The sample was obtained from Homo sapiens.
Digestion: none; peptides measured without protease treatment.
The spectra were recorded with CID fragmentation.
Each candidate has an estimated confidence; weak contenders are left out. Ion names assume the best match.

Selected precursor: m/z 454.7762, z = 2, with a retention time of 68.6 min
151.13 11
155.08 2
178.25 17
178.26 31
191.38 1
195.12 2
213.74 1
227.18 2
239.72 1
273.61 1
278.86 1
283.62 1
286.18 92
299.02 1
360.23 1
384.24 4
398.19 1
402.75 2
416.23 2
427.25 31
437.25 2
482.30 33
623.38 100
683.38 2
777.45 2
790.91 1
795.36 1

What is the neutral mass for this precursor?
907.538 Da, where the mass equals 2 times (m/z − 1.00728).

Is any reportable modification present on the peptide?
No.

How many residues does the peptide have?
The peptide is 9 residues long.

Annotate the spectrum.
286.18	y3 +PGI
482.30	y5 +PV
227.18	b2 +LL
427.25	b4 +AE
623.38	b6 +PV
777.45	b8 +PG
155.08	internal PG

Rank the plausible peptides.
LLAEPVPGI [very strong, 99%]

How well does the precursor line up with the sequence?
Referenced to the computed m/z of 454.7762, the error is 0.0 ppm.